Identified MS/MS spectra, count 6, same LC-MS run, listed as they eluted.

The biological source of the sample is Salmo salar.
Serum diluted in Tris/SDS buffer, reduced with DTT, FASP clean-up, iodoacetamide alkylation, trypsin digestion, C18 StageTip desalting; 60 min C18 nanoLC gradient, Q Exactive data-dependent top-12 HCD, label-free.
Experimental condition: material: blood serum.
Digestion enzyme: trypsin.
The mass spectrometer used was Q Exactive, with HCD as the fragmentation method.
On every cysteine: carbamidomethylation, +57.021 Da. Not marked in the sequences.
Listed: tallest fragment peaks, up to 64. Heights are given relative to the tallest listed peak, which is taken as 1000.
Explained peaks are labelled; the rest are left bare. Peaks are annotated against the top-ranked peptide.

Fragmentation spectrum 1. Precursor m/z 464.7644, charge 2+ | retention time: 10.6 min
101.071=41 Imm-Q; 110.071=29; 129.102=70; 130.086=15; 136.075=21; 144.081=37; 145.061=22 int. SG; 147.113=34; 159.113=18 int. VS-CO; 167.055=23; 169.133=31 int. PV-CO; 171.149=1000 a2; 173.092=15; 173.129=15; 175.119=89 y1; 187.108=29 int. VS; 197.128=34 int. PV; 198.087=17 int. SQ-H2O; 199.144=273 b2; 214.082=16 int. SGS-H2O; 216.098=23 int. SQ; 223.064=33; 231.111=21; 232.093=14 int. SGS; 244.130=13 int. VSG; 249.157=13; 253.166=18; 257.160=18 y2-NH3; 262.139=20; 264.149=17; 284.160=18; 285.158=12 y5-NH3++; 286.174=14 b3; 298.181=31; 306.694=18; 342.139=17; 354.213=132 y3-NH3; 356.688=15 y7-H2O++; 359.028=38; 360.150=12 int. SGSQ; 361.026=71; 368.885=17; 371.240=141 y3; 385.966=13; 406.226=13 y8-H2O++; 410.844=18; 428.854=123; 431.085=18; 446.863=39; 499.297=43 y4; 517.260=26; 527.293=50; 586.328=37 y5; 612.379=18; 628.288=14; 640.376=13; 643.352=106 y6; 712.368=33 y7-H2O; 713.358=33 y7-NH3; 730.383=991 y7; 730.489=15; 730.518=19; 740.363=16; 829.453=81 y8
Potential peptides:
1. VVSGSQPVR	very strong, 99%
Calculated mass: 927.5138 Da
Precursor mass error: +0.5 ppm
Explained intensity: 77%

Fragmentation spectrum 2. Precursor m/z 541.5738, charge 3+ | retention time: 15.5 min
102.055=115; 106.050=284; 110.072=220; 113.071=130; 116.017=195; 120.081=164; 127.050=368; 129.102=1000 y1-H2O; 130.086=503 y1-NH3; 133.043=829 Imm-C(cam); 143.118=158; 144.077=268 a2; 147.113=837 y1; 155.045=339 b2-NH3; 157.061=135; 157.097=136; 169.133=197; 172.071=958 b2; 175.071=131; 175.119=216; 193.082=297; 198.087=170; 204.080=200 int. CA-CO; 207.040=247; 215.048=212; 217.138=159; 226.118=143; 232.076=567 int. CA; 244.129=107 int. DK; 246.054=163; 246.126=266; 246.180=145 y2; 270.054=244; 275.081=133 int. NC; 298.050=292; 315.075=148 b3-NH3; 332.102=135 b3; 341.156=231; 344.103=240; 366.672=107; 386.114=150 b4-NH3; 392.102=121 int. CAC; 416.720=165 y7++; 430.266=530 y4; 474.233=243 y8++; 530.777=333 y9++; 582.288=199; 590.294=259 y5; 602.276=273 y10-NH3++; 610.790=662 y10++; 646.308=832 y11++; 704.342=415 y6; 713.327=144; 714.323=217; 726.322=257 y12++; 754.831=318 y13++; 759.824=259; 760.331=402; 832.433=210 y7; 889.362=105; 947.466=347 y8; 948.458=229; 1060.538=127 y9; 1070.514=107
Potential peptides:
1. NGCACIDKNCPSVK	very strong, 99%
Calculated mass: 1621.7011 Da
Precursor mass error: -0.9 ppm
Explained intensity: 62%
Protein: Complement C3 (LOC106569365, A0A1S3LZ12)
Taxon: Salmo salar

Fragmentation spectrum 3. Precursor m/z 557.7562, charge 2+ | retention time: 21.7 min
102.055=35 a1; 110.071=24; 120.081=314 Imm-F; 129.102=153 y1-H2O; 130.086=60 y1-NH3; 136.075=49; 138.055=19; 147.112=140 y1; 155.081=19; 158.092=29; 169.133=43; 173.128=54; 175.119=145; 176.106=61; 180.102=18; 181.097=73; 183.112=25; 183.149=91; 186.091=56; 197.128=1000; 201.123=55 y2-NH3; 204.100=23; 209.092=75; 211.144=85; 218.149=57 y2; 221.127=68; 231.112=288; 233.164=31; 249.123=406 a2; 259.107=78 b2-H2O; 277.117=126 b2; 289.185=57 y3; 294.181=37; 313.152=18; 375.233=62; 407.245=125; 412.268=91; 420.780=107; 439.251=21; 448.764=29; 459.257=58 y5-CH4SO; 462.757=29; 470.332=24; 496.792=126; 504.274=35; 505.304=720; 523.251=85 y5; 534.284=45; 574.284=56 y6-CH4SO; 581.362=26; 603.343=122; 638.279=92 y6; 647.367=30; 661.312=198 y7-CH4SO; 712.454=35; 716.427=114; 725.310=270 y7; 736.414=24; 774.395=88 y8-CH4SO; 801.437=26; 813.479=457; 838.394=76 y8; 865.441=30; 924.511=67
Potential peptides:
1. EFLSDSM[Oxidation]AAK	very strong, 99%
Calculated mass: 1113.5012 Da
Precursor mass error: -3.0 ppm
Explained intensity: 34%
Protein: EGF-like domain-containing protein (LOC106606371, A0A1S3S0Q1)
Taxon: Salmo salar

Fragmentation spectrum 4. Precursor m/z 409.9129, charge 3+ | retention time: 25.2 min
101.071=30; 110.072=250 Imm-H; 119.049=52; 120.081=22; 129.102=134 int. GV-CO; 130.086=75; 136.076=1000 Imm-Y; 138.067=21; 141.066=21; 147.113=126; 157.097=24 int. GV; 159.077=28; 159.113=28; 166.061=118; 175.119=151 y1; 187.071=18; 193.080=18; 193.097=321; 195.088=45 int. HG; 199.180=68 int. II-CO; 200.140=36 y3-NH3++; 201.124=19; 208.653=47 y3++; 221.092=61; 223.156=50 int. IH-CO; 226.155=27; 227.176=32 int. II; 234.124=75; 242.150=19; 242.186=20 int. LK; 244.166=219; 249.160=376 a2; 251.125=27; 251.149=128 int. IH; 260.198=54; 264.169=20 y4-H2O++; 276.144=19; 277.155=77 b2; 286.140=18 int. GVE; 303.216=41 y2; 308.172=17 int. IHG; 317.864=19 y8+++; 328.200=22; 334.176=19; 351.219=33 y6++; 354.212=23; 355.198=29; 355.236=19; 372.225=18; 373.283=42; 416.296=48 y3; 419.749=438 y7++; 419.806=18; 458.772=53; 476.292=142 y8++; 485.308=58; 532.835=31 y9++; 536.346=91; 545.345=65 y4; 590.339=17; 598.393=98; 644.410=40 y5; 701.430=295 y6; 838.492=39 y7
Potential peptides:
1. YIIHGVELKR	very strong, 99%
Calculated mass: 1226.7135 Da
Precursor mass error: +2.7 ppm
Explained intensity: 66%
Apparently also in the isolation window: GYLLQPK (2+), giving y1 147.113, b2 221.092, y2 244.166, b3 334.176, y3 372.225, y4 485.308, y5 598.393

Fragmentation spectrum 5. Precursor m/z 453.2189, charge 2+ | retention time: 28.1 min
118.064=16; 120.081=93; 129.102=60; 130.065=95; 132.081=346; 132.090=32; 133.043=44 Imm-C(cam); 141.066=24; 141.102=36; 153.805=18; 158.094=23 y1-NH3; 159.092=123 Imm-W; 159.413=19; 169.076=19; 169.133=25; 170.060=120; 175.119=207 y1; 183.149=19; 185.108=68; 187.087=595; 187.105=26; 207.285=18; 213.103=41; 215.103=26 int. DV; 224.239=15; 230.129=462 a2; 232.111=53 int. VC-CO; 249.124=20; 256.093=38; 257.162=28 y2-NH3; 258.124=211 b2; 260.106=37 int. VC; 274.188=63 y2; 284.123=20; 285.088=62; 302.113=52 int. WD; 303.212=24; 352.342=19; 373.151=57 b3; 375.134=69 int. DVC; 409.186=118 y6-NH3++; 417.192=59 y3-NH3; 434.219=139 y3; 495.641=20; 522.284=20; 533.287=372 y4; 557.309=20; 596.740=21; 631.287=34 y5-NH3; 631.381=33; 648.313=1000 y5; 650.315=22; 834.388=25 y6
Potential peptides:
1. AWDVCVR	very strong, 99%
Calculated mass: 904.4225 Da
Precursor mass error: +0.8 ppm
Explained intensity: 61%
Protein: Alpha-1,4 glucan phosphorylase (pygma, A0A1S3L2W8)
Taxon: Salmo salar

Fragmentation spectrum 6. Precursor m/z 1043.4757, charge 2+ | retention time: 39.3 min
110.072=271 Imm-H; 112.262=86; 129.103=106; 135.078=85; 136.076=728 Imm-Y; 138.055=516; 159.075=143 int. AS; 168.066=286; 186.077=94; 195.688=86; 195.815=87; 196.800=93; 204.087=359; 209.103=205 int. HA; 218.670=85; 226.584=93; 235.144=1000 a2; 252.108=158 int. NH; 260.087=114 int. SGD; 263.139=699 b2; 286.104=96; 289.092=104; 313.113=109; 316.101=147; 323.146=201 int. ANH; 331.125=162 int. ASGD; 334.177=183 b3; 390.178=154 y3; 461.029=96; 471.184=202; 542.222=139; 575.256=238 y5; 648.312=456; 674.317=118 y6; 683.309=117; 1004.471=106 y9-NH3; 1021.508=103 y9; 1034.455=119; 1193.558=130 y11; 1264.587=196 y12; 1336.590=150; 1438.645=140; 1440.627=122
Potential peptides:
1. YVASGDSAAAGDSLFVANHAY	strong, 90%
Calculated mass: 2084.9439 Da
Precursor mass error: -3.4 ppm
Explained intensity: 55%
Protein: Fructose-bisphosphate aldolase A (B5DGM7)
Taxon: Salmo salar